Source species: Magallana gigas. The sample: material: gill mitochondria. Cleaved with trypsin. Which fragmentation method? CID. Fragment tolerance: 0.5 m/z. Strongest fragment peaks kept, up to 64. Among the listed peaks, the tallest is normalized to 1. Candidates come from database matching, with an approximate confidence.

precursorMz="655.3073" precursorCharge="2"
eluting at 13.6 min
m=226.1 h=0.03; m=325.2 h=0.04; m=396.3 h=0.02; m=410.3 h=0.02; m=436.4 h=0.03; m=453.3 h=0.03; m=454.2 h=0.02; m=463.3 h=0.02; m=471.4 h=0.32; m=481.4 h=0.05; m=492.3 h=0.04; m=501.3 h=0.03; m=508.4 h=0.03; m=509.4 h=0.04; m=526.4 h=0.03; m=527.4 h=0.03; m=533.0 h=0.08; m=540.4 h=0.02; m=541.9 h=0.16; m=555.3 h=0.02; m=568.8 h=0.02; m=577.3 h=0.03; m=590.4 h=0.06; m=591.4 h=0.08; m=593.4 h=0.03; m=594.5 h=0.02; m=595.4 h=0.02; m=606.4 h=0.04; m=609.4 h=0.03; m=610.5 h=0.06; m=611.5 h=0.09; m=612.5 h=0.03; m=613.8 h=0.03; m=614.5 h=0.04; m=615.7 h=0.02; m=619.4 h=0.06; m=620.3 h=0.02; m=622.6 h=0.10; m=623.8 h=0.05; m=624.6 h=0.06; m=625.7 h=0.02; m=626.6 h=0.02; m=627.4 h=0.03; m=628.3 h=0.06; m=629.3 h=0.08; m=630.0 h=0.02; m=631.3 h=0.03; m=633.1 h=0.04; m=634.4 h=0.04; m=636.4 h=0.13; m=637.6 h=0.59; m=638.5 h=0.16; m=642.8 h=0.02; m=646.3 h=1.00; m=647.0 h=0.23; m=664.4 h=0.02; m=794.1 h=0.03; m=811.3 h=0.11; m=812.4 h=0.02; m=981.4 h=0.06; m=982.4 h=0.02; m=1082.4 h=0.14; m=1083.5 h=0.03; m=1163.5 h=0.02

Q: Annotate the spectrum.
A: y(4)+ (463.3), y(5)+ (577.3), y(7)+ (811.3), y(9)+ (981.4), y(10)+ (1082.4), y(10)++ (541.9), b(11)+ (1163.5), y(10)-H2O++ (533.0), b(6)-H2O+ (628.3), b(6)-NH3+ (629.3), a(5)+ (471.4), y(7)+ 13C (812.4), y(9)+ 13C (982.4), y(10)+ 13C (1083.5)

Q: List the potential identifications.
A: LNTGLM[+15.9949]SNNSDK, 0.99

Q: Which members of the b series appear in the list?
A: b11.

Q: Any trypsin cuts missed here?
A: It has none.

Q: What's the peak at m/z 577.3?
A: The ion at m/z 577.3 is y(5)+, corresponding to the last 5 residues (NNSDK), charge 1+.

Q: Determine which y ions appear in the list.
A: y4, y5, y7, y9 and y10.